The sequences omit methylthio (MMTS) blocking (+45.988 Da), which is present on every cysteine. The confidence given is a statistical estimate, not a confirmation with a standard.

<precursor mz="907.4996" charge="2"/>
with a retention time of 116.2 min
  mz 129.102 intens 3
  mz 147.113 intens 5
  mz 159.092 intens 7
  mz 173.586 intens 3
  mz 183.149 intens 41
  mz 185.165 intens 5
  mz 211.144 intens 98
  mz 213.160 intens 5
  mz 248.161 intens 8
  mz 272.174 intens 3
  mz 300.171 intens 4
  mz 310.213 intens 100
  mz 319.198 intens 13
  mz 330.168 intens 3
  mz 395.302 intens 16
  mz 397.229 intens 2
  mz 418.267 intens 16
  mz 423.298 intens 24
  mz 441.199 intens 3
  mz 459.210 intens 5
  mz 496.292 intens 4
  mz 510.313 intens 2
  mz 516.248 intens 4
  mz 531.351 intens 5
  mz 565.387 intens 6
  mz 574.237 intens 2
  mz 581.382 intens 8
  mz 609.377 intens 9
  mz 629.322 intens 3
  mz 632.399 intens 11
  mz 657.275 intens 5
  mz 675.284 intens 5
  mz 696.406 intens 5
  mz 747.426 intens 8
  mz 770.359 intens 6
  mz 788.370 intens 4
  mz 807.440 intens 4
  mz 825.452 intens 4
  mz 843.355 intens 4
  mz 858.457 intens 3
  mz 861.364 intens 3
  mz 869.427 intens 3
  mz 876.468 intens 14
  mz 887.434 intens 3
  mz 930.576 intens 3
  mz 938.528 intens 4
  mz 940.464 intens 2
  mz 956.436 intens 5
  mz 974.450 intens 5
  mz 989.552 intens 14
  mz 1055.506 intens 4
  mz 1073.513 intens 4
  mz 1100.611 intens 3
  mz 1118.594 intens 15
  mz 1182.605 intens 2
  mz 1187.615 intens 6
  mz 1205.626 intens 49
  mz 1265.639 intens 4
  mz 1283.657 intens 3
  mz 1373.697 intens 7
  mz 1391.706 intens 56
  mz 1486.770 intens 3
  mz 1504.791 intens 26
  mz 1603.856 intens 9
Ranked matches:
1. PLVIWSEIEDTIVATK (confident)
Modifications: none | Formula: C84H136N18O26 | Monoisotopic mass: 1812.9873 Da | Share of listed intensity explained: 88% | Backbone bonds with an ion: 14 of 15 | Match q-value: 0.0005 | Order not shown by the fragments: P1-L2
Assignments: 310.213 -> b3 | 211.144 -> b2 | 1391.706 -> y12 | 1205.626 -> y11 | 183.149 -> a2 | 1504.791 -> y13 | 423.298 -> b4 | 418.267 -> y4 | 395.302 -> a4 | 1118.594 -> y10 | 989.552 -> y9 | 876.468 -> y8 | 319.198 -> y3 | 632.399 -> y6 | 609.377 -> b5 | 1603.856 -> y14 | 747.426 -> y7 | 248.161 -> y2 | 581.382 -> a5 | 1373.697 -> y12-H2O | 159.092 -> imm(W) | 1187.615 -> y11-H2O | 185.165 -> internal-LV-CO | 531.351 -> y5 | 213.160 -> internal-LV | 696.406 -> b6 | 459.210 -> internal-SEIE | 147.113 -> y1 | 825.452 -> b7 | 516.248 -> internal-IWSE | 807.440 -> b7-H2O | 1265.639 -> b11-H2O | 300.171 -> internal-IW | 938.528 -> b8 | 1486.770 -> y13-H2O | 129.102 -> y1-H2O | 330.168 -> internal-SEI | 1283.657 -> b11 | 858.457 -> y8-H2O | 272.174 -> internal-IW-CO | 1182.605 -> b10

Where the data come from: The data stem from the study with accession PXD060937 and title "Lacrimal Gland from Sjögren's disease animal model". Source organism: Mus musculus. Recorded for this sample: material: lacrimal gland; strain: BALB/c; health: healthy control; time: 38 weeks of age; extract: urea lysate, S-Trap tryptic digest. Digest: trypsin. Fragment spectra were generated by HCD and measured on Orbitrap Fusion ETD.